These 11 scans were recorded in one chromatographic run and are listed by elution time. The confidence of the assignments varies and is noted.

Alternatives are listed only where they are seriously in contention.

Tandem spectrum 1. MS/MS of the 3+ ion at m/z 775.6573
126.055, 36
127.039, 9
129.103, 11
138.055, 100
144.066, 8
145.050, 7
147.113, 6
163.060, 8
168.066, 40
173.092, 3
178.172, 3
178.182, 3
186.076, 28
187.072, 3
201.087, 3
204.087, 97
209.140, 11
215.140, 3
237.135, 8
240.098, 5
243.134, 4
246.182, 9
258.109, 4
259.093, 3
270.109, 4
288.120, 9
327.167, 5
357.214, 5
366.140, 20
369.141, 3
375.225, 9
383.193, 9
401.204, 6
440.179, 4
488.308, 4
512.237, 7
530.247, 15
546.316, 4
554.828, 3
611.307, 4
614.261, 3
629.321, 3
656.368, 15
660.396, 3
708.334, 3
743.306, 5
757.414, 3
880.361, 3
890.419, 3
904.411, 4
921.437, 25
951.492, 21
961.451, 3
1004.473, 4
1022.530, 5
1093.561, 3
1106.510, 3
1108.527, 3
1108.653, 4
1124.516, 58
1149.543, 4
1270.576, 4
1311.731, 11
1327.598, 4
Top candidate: EEEEAEEEEAAKSDAAEEGGSK isolated at M+1 - 0.25
Measured neutral mass: 2323.950 Da (M+1 peak)
Fragment matches:
- y_1-18, 129.103
- y_1, 147.113
- b_2, 259.093
- y_18^2, 904.411
- y_12, 1149.543

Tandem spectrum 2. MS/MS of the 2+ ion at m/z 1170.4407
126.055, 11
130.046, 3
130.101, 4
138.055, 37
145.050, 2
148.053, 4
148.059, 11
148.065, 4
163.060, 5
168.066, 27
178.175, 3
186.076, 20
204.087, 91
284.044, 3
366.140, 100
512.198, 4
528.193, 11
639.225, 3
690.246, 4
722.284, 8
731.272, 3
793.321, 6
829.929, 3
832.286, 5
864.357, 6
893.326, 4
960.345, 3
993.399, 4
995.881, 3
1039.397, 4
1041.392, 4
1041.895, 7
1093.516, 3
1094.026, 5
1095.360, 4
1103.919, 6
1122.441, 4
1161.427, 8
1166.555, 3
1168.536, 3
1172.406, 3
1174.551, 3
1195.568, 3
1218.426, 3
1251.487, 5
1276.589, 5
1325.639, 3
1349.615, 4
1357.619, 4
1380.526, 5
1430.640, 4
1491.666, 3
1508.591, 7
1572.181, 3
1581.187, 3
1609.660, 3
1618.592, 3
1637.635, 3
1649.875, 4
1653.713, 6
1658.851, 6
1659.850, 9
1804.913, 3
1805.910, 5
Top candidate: EEGEEEEGAEEEEAAKDESED - 0.99
PTMs: none
Calculated mass: 2338.8568 Da
Measured neutral mass: 2338.867 Da
Fragment matches:
- y_6, 722.284
- y_7, 793.321
- b_7, 832.286
- y_8, 864.357
- b_9, 960.345
- y_9, 993.399
- b_18^2, 995.881
- b_19^2, 1039.397
- y_19^2, 1041.392
- y_19^2+i, 1041.895
- b_20^2, 1103.919
- y_10, 1122.441
- precursor-18^2, 1161.427
- b_11, 1218.426
- y_11, 1251.487
- y_12, 1380.526
- y_14, 1508.591
- b_15, 1618.592
- y_15, 1637.635

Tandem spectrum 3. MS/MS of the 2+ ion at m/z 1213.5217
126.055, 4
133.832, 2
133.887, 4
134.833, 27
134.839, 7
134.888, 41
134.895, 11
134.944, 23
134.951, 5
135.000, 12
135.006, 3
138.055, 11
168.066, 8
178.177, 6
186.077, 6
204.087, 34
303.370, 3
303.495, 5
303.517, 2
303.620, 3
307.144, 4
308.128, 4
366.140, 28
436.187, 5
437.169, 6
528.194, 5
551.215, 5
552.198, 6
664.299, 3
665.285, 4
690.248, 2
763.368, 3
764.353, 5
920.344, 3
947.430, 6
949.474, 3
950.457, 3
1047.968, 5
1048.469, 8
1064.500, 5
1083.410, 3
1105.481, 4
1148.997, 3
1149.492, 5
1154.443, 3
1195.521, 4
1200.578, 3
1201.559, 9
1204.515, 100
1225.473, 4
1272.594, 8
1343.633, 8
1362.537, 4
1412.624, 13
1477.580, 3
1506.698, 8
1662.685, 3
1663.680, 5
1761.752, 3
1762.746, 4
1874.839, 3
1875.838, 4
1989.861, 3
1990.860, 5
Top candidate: ESN(deam)SNQC(cam)VYAAHN(deam)SVVIDEC(cam)K - 0.55; else ESNSN(deam)QC(cam)VYAAHN(deam)SVVIDEC(cam)K - 0.40
The site of the modification is ambiguous.
Measured neutral mass: 2425.029 Da
Fragment matches for the first candidate:
- y_2, 307.144
- y_3, 436.187
- y_4, 551.215
- y_5, 664.299
- y_6, 763.368
- b_8, 920.344
- y_16^2, 947.430
- y_8, 949.474
- y_18^2, 1047.968
- y_18^2+i, 1048.469
- y_9, 1064.500
- b_9, 1083.410
- y_19^2, 1105.481
- y_20^2, 1148.997
- y_20^2+i, 1149.492
- b_10, 1154.443
- y_10, 1201.559
- precursor-18^2, 1204.515
- b_11, 1225.473
- y_11, 1272.594
- y_12, 1343.633
- b_12, 1362.537
- b_13, 1477.580
- y_13, 1506.698
- b_15, 1663.680
- b_16, 1762.746
- b_17, 1875.838
- b_18, 1990.860

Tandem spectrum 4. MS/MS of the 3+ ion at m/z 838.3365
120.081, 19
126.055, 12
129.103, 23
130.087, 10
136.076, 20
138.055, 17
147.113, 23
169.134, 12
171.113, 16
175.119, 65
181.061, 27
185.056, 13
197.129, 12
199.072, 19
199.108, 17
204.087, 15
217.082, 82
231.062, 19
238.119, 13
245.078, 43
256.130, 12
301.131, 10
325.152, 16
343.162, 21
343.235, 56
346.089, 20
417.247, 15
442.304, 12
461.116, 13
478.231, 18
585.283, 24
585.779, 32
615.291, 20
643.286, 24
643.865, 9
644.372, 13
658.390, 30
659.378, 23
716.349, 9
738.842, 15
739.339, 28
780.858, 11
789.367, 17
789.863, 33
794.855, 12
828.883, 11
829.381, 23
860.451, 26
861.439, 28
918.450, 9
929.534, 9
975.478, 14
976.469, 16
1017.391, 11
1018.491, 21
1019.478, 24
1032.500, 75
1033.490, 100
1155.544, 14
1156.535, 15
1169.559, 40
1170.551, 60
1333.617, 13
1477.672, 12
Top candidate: DEDDDDDDFDEEETEEKVPVK - 0.90
PTMs: none
Calculated mass: 2511.9773 Da
Measured neutral mass: 2511.988 Da
Fragment matches:
- Imm-F, 120.081
- y_1-18, 129.103
- y_1-17, 130.087
- y_1, 147.113
- a_2, 217.082
- b_2, 245.078
- y_3, 343.235
- y_4, 442.304
- y_12^2, 716.349
- y_8, 929.534

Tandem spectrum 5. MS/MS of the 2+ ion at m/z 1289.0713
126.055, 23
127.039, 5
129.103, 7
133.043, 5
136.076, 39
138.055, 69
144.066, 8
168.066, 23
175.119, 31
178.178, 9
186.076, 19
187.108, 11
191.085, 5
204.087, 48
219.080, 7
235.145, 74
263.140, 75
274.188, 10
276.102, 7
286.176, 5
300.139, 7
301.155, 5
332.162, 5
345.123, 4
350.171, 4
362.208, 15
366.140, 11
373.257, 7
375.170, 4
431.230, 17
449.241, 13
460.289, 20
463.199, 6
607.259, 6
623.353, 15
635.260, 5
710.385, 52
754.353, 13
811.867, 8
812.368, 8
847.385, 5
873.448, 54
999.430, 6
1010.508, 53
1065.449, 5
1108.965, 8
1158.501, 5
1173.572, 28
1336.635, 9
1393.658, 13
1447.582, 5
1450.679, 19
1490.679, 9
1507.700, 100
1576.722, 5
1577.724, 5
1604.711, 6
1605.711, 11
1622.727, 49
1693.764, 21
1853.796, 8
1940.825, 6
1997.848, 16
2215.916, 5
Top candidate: YVVSMGSC(cam)AN(deam)GGGYYHYSYSVVR - 0.99
PTMs: carbamidomethylation on C8 and deamidation on N10
Calculated mass: 2576.1100 Da
Measured neutral mass: 2576.128 Da
Fragment matches:
- Imm-C(cam), 133.043
- Imm-Y, 136.076
- y_1, 175.119
- int VS, 187.108
- int SM-28, 191.085
- int SM, 219.080
- a_2, 235.145
- b_2, 263.140
- y_2, 274.188
- int SMG, 276.102
- int VVS, 286.176
- int YSV-18, 332.162
- int YSV, 350.171
- b_3, 362.208
- y_3, 373.257
- int VSMG, 375.170
- b_4-18, 431.230
- b_4, 449.241
- y_4, 460.289
- y_5, 623.353
- y_6, 710.385
- y_13^2, 754.353
- y_14^2, 811.867
- y_14^2+i, 812.368
- y_15^2, 847.385
- y_7, 873.448
- y_18^2, 999.430
- y_8, 1010.508
- y_9, 1173.572
- y_10, 1336.635
- y_11, 1393.658
- y_12, 1450.679
- y_13-17, 1490.679
- y_13, 1507.700
- y_14-18, 1604.711
- y_14-17, 1605.711
- y_14, 1622.727
- y_15, 1693.764
- y_16, 1853.796
- y_17, 1940.825
- y_18, 1997.848
- y_20, 2215.916

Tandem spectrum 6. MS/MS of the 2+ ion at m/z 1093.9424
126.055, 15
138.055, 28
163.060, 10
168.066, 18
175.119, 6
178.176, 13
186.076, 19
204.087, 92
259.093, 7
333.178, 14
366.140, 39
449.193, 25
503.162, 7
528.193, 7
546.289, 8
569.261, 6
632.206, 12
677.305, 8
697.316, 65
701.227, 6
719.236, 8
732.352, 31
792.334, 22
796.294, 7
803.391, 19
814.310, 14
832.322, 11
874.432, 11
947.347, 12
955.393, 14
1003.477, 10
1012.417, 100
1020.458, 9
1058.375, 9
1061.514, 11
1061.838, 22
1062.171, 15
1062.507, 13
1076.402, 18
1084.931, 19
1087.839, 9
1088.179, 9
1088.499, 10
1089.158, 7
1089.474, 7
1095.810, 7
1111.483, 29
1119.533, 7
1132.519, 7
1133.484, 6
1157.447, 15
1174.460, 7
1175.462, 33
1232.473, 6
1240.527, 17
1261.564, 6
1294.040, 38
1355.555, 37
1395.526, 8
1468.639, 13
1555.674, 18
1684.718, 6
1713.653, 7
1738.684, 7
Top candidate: EDEEESLN(deam)EVGYDDIGGC(cam)R - 0.98
PTMs: deamidation on N8 and carbamidomethylation on C18
Calculated mass: 2185.8594 Da
Measured neutral mass: 2185.870 Da
Fragment matches:
- y_1, 175.119
- int EE, 259.093
- y_4, 449.193
- b_4, 503.162
- b_5, 632.206
- y_6, 677.305
- b_6-18, 701.227
- b_6, 719.236
- y_7, 792.334
- b_7-18, 814.310
- b_7, 832.322
- b_8, 947.347
- y_8, 955.393
- y_9, 1012.417
- b_9-18, 1058.375
- b_9, 1076.402
- precursor-18^2, 1084.931
- y_10, 1111.483
- b_10-18, 1157.447
- b_10, 1175.462
- b_11, 1232.473
- y_11, 1240.527
- y_12, 1355.555
- y_13, 1468.639
- y_14, 1555.674
- y_15, 1684.718
- b_15, 1738.684

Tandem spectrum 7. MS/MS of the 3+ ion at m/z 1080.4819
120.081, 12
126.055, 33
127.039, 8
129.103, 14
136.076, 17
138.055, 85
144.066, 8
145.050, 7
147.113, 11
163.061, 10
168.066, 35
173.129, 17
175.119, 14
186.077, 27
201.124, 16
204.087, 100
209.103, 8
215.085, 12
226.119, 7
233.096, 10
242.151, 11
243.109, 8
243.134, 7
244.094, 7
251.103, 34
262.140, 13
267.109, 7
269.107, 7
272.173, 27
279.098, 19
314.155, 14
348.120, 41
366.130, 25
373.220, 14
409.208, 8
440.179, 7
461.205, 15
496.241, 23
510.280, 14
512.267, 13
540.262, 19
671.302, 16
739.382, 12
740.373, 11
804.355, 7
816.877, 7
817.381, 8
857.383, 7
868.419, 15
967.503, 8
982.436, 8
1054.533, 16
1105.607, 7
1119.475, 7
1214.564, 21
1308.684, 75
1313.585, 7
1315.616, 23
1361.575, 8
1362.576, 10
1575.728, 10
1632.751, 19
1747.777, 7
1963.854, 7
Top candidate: MTVAHMWFDNQIHEADTTENQ(deam)SGVSFDK - 0.70; else MTVAHMWFDNQIHEADTTEN(deam)QSGVSFDK - 0.10
The site of the modification is ambiguous.
Measured neutral mass: 3238.424 Da
Fragment matches for the first candidate:
- Imm-F, 120.081
- y_1-18, 129.103
- y_1, 147.113
- b_2-18, 215.085
- b_2, 233.096
- y_2, 262.140
- b_3-18, 314.155
- y_3, 409.208
- y_4, 496.241
- a_5, 512.267
- b_5, 540.262
- b_6, 671.302
- b_7, 857.383
- y_8, 868.419
- y_9, 982.436
- b_9, 1119.475
- y_12, 1313.585
- b_11, 1361.575
- b_11+i, 1362.576

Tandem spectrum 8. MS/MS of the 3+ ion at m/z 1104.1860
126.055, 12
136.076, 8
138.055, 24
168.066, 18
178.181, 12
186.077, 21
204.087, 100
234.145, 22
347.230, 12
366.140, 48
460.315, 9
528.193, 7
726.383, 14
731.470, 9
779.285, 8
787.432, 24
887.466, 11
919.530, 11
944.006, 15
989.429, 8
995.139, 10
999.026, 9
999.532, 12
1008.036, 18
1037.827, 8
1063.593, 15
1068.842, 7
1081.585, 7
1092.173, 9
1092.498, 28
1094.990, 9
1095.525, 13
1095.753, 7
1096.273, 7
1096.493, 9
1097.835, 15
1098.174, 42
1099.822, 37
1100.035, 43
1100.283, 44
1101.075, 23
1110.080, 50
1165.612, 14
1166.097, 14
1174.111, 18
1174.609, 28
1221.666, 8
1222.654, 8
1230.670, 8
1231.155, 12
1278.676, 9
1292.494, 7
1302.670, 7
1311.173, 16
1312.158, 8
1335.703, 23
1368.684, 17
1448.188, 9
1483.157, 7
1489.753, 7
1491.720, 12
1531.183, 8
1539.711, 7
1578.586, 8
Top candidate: unidentified
Measured neutral mass: 3309.536 Da

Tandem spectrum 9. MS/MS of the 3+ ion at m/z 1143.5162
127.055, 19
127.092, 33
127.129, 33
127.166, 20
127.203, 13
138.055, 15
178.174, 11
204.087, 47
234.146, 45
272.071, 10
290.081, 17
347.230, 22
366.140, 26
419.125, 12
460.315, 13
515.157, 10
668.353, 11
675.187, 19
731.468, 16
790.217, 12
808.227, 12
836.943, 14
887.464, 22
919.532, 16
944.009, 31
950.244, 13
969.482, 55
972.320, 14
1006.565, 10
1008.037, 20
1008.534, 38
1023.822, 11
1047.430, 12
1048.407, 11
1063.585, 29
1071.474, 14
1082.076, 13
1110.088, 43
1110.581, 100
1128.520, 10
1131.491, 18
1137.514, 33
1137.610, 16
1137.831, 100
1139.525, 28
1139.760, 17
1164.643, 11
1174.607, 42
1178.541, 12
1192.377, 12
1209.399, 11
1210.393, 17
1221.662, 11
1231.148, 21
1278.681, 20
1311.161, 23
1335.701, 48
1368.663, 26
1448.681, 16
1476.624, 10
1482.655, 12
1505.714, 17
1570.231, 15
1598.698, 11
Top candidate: EC(cam)ENC(cam)DC(cam)LQGFQ(deam)LTHSLGGGTGSGMGTLLISK - 0.50; else EC(cam)ENC(cam)DC(cam)LQ(deam)GFQLTHSLGGGTGSGMGTLLISK - 0.45
The site of the modification is ambiguous.
Measured neutral mass: 3427.527 Da
Fragment matches for the first candidate:
- y_2, 234.146
- b_2-18, 272.071
- b_2, 290.081
- y_3, 347.230
- b_3, 419.125
- y_4, 460.315
- b_4-18, 515.157
- y_15^2, 668.353
- b_5-18, 675.187
- y_7, 731.468
- b_6-18, 790.217
- b_6, 808.227
- y_18^2, 836.943
- y_19^2, 887.464
- y_9, 919.532
- y_20^2, 944.009
- b_7-18, 950.244
- y_10, 1006.565
- y_21^2, 1008.534
- b_17^2, 1047.430
- y_11, 1063.585
- y_23^2, 1110.581
- precursor-18^3, 1137.514
- precursor-17^3, 1137.831
- y_12, 1164.643
- y_24^2, 1174.607
- b_9-17, 1192.377
- b_9, 1209.399
- y_13, 1221.662
- y_25^2, 1231.148
- y_14, 1278.681
- y_26^2, 1311.161
- y_15, 1335.701
- y_28^2, 1448.681
- y_29^2, 1505.714
- y_30^2, 1570.231

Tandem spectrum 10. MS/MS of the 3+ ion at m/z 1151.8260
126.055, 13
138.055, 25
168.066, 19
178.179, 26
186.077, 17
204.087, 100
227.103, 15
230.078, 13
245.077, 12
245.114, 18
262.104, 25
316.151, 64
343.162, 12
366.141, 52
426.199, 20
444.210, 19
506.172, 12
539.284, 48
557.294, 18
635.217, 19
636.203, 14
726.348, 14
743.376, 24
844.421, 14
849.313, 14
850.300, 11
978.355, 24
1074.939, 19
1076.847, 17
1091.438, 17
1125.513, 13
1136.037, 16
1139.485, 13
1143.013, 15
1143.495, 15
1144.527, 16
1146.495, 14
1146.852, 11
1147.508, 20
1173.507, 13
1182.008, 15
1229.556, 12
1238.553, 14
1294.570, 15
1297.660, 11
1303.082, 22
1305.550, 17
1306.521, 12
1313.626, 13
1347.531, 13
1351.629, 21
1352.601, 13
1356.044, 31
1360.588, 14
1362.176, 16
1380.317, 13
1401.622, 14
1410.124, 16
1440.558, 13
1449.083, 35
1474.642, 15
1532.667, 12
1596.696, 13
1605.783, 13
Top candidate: DNLTLWTSDMQGDGEEQNKEALQ(deam)DVEDEN(deam)Q - 0.50; else DNLTLWTSDMQGDGEEQNKEALQ(deam)DVEDENQ(deam) - 0.45
The site of the modification is ambiguous.
Measured neutral mass: 3452.456 Da
Fragment matches for the first candidate:
- b_2, 230.078
- y_2-17, 245.077
- y_2, 262.104
- b_3, 343.162
- b_4-18, 426.199
- b_4, 444.210
- y_4, 506.172
- b_5-18, 539.284
- b_5, 557.294
- y_5, 635.217
- b_6-17, 726.348
- b_6, 743.376
- b_7, 844.421
- y_7, 849.313
- y_8, 978.355
- y_19^2, 1074.939
- y_9, 1091.438
- b_20^2, 1146.495
- b_21-17^2, 1173.507
- b_21^2, 1182.008
- b_22-18^2, 1229.556
- b_22^2, 1238.553
- b_23-17^2, 1294.570
- b_23^2, 1303.082
- y_24-17^2, 1347.531
- y_24^2, 1356.044
- b_24^2, 1360.588
- b_25^2, 1410.124
- y_25-17^2, 1440.558
- y_25^2, 1449.083
- b_26^2, 1474.642

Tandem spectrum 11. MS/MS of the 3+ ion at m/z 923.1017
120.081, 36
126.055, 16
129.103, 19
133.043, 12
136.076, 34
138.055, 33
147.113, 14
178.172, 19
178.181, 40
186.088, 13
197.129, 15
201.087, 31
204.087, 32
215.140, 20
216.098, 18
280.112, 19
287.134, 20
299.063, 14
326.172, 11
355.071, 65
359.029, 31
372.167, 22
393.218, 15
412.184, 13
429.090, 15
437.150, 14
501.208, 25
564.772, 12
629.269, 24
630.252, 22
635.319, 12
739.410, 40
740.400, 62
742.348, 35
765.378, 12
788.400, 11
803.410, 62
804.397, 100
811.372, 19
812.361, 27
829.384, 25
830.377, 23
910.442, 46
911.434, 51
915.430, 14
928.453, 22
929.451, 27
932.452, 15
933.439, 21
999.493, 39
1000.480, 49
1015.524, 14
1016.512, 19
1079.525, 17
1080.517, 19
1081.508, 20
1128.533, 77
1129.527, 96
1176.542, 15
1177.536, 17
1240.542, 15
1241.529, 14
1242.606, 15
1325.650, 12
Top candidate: AYHEQLSVAEITNAC(cam)FEPANQM(ox)VK isolated at M+1 - 0.25; else AYHEQLSVAEITNAC(cam)FEPANQ(deam)M(ox)VK - 0.20; else AYHEQLSVAEITN(deam)AC(cam)FEPANQM(ox)VK - 0.10; else AYHEQLSVAEITNAC(cam)FEPAN(deam)QM(ox)VK - 0.05
Measured neutral mass: 2766.283 Da (M+1 peak)
Fragment matches for the first candidate:
- Imm-F, 120.081
- y_1-18, 129.103
- Imm-C(cam), 133.043
- Imm-Y, 136.076
- y_1, 147.113
- int TNA, 287.134
- b_3, 372.167
- y_3, 393.218
- int EPAN, 412.184
- int C(cam)FE, 437.150
- b_4, 501.208
- b_10^2, 564.772
- b_5, 629.269
- y_5, 635.319
- y_7-64, 739.410
- b_6, 742.348
- y_7, 803.410
- b_7-18, 811.372
- b_7-17, 812.361
- b_7, 829.384
- b_8-18, 910.442
- b_8-17, 911.434
- y_8-17, 915.430
- b_8, 928.453
- b_8+i, 929.451
- y_8, 932.452
- b_9, 999.493
- y_9-64, 1015.524
- y_9, 1079.525
- b_10, 1128.533
- b_10+i, 1129.527
- b_12-17, 1325.650

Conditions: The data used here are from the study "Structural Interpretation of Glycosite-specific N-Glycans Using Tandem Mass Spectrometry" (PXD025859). Sample conditions: organism: Mus musculus; material: brain; treatment: sialidase. Cleavage enzyme: trypsin. Data were collected with HCD fragmentation on Orbitrap Fusion Lumos.